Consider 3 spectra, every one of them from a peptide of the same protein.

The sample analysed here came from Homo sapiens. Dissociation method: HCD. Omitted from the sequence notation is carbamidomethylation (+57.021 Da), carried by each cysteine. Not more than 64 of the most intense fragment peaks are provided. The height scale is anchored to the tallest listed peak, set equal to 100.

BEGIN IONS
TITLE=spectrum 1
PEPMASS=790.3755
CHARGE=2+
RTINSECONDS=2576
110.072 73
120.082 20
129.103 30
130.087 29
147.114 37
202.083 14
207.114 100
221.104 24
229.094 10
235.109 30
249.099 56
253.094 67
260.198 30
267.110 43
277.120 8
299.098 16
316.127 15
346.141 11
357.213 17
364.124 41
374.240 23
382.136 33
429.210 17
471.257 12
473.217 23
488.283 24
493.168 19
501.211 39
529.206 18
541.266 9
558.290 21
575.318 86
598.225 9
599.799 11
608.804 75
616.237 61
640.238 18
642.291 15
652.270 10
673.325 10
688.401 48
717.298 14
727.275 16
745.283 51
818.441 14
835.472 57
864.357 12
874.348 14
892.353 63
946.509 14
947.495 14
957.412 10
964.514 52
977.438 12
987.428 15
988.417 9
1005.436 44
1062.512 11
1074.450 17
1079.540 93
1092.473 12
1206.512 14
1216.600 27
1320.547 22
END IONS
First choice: SFEHDEFLSNNLK
Reliability: firm, 99%
Explained peaks: 147.114 (y1), 260.198 (y2), 374.240 (y3), 488.283 (y4), 575.318 (y5), 688.401 (y6), 835.472 (y7), 964.514 (y8), 1079.540 (y9), 1216.600 (y10), 608.804 (y10²⁺), 673.325 (y11²⁺), 235.109 (b2), 501.211 (b4), 616.237 (b5), 745.283 (b6), 892.353 (b7), 1005.436 (b8), 1092.473 (b9), 1206.512 (b10), 1320.547 (b11), 129.103 (y1-H2O), 130.087 (y1-NH3), 357.213 (y3-NH3), 471.257 (y4-NH3), 558.290 (y5-NH3), 818.441 (y7-NH3), 946.509 (y8-H2O), 947.495 (y8-NH3), 1062.512 (y9-NH3), 599.799 (y10-H2O²⁺), 346.141 (b3-H2O), 598.225 (b5-H2O), 727.275 (b6-H2O), 874.348 (b7-H2O), 987.428 (b8-H2O), 1074.450 (b9-H2O), 652.270 (b11-NH3²⁺), 207.114 (a2), 473.217 (a4), 864.357 (a7), 977.438 (a8), 202.083 (internal SN), 229.094 (internal NN), 249.099 (internal EH-H2O), 253.094 (internal HD), 267.110 (internal EH), 277.120 (internal FE), 316.127 (internal SNN), 364.124 (internal EHD-H2O), 382.136 (internal EHD), 429.210 (internal LSNN), 529.206 (internal FEHD), 110.072 (Imm-H), 120.082 (Imm-F)

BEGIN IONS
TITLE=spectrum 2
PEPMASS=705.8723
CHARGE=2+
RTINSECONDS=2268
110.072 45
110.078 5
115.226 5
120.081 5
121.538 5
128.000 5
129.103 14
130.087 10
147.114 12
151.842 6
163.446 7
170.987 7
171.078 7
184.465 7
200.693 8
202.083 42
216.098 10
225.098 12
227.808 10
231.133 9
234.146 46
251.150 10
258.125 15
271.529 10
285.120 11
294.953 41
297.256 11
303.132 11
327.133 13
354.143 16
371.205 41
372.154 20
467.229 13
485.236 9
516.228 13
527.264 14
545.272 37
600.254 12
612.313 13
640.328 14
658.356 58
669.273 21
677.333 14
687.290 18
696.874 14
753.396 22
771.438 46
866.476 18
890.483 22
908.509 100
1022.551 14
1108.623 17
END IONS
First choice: SNTSLHLLSSHSK
Reliability: firm, 99%
Explained peaks: 147.114 (y1), 234.146 (y2), 371.205 (y3), 545.272 (y5), 658.356 (y6), 771.438 (y7), 908.509 (y8), 1108.623 (y10), 202.083 (b2), 303.132 (b3), 753.396 (b7), 866.476 (b8), 129.103 (y1-H2O), 130.087 (y1-NH3), 527.264 (y5-H2O), 890.483 (y8-H2O), 285.120 (b3-H2O), 372.154 (b4-H2O), 485.236 (b5-H2O), 1022.551 (b10-H2O), 696.874 (precursor-H2O²⁺), 216.098 (internal NT), 225.098 (internal SH), 251.150 (internal LH), 110.072 (Imm-H)

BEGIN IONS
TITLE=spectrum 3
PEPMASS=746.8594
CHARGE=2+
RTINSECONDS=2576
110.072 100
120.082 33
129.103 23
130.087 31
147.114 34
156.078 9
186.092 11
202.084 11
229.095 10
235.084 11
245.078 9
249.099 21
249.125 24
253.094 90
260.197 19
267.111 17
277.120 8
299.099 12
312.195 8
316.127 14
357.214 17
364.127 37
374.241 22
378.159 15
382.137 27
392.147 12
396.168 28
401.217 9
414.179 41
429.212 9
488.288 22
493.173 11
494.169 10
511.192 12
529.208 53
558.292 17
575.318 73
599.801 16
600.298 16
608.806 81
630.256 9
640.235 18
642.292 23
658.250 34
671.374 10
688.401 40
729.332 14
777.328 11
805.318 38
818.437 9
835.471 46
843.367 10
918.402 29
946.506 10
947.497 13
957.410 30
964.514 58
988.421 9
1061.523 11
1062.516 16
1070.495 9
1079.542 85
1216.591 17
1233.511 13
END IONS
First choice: FEHDEFLSNNLK
Reliability: firm, 99%
Explained peaks: 147.114 (y1), 260.197 (y2), 374.241 (y3), 488.288 (y4), 575.318 (y5), 688.401 (y6), 835.471 (y7), 964.514 (y8), 1079.542 (y9), 1216.591 (y10), 608.806 (y10²⁺), 277.120 (b2), 414.179 (b3), 529.208 (b4), 658.250 (b5), 805.318 (b6), 918.402 (b7), 1233.511 (b10), 129.103 (y1-H2O), 130.087 (y1-NH3), 357.214 (y3-NH3), 558.292 (y5-NH3), 671.374 (y6-NH3), 818.437 (y7-NH3), 946.506 (y8-H2O), 1061.523 (y9-H2O), 1062.516 (y9-NH3), 599.801 (y10-H2O²⁺), 396.168 (b3-H2O), 511.192 (b4-H2O), 640.235 (b5-H2O), 249.125 (a2), 630.256 (a5), 777.328 (a6), 202.084 (internal SN), 229.095 (internal NN), 245.078 (internal DE), 249.099 (internal EH-H2O), 253.094 (internal HD), 267.111 (internal EH), 316.127 (internal SNN), 364.127 (internal EHD-H2O), 382.137 (internal EHD), 392.147 (internal DEF), 429.212 (internal LSNN), 110.072 (Imm-H), 120.082 (Imm-F), 600.298 (y10-H2O²⁺ M+1)

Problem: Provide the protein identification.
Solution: Transmembrane protein 200A (TMEM200A, Q86VY9).

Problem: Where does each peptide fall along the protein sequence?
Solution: SNTSLHLLSSHSK (384-396), SFEHDEFLSNNLK (471-483), FEHDEFLSNNLK (472-483).

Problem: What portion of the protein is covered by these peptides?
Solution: The coverage comes to 26 of 491 residues, or 5%.